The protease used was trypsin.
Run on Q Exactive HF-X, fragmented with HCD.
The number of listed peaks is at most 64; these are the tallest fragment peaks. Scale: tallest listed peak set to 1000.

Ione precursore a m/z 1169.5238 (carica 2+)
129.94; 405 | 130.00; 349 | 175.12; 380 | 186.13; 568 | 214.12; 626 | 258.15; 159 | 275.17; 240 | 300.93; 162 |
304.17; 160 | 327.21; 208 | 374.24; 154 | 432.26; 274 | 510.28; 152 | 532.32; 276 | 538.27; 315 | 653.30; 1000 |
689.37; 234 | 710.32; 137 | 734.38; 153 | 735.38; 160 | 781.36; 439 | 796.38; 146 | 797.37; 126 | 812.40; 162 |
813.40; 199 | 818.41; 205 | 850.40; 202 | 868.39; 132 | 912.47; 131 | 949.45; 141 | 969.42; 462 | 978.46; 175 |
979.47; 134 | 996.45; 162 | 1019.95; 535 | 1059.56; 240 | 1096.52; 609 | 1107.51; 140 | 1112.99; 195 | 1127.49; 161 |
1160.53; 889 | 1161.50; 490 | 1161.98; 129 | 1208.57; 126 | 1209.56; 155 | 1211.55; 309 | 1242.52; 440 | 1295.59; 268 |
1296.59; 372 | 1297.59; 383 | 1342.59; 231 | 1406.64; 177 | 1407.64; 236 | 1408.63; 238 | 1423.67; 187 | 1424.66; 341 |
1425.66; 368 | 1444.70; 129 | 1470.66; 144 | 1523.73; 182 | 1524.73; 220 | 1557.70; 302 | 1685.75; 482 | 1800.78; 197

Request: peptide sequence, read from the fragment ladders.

The precursor has m/z 1169.5238 and charge 2+, which gives a neutral mass of 2337.033 Da.

For the y series, read from the C-terminus and start from water plus a proton (19.018):
y1 175.12: +156.10 = R
y2 304.17: +129.05 = E
y3 432.26: +128.09 = K
y5 689.37: +257.11 = tentatively A + W, or E + Q, order unknown
y6 818.41: +129.04 = E
y7 949.45: +131.04 = M
y8 1096.52: +147.07 = F
y9 1211.55: +115.03 = D
y10 1342.59: +131.04 = M
y11 1470.66: +128.07 = Q
y12 1557.70: +87.04 = S
y(n) 1685.75: +128.05 = tentatively Q, or A + G, order unknown
y(n) 1800.78: +115.03 = D
What remains between the final y ion and the whole peptide (MH+)? 537.26 = a stretch that the mass alone does not identify

b series, N-terminal end first, starting from the mass of a proton (1.007):
b(n) 538.27: +537.26 = a stretch that the mass alone does not identify
b(n) 653.30: +115.03 = D
b(n) 710.32: +57.02 = G
b(n) 781.36: +71.04 = A
b(n) 868.39: +87.03 = S
b(n) 996.45: +128.06 = Q
b(n) 1127.49: +131.04 = M
b(n) 1242.52: +115.03 = D

Reading, N- to C-terminus: <gap 537.26>DGASQMDFME<gap 257.11>KER (unresolved stretches are given as masses).

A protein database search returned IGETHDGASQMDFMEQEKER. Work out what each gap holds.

IGETH accounts for the 537.26 gap (calc. 537.255).
QE accounts for the 257.11 gap (calc. 257.101).
Its calculated mass is 2337.000 Da, and the precursor gives 2337.033.

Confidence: 99%
Peak annotations: 175.12: y_1; 304.17: y_2; 432.26: y_3; 538.27: b_5; 653.30: b_6; 689.37: y_5; 710.32: b_7; 781.36: b_8; 818.41: y_6; 868.39: b_9; 949.45: y_7; 969.42: y_16(2+); 996.45: b_10; 1019.95: y_17(2+); 1096.52: y_8; 1112.99: y_19(2+); 1127.49: b_11; 1160.53: p-H2O(2+); 1211.55: y_9; 1242.52: b_12; 1342.59: y_10; 1470.66: y_11; 1557.70: y_12; 1685.75: y_14; 1800.78: y_15